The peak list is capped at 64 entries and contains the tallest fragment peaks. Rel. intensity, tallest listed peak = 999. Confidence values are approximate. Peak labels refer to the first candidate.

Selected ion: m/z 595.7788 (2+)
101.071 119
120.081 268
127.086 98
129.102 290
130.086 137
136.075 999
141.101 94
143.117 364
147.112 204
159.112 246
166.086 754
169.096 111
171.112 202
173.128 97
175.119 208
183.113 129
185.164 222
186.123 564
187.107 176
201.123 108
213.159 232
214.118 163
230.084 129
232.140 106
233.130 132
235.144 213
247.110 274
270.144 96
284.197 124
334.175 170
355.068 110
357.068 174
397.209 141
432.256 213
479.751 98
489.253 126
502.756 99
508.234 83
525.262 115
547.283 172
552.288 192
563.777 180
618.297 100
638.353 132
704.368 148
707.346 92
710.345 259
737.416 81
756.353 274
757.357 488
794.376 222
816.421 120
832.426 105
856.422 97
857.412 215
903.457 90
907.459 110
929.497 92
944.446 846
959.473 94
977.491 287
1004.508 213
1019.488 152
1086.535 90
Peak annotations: 175.119: y1+, 232.140: y2+, 432.256: y4+, 547.283: y5+, 710.345: y6+, 857.412: y7+, 944.446: y8+, 247.110: b2+, 183.113: b2-CH4SO+, 270.144: b3-CH4SO+, 563.777: precursor-CH4SO++, 120.081: immonium F, 136.075: immonium Y
Likeliest peptide: VM[+15.9949]SFYDSIGR (confident)
Precursor error: -0.6 ppm; Bond coverage: 7 of 9; Precursor neutral mass: 1189.543 Da; Order not fixed by the main ion series: V1-M2, S7-I8

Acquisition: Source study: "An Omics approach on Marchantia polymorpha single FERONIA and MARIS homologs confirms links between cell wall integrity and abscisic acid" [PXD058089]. The sample is from Marchantia polymorpha. Proteolytic enzyme: trypsin. The measurements used Q Exactive Plus as the mass spectrometer and HCD for fragmentation.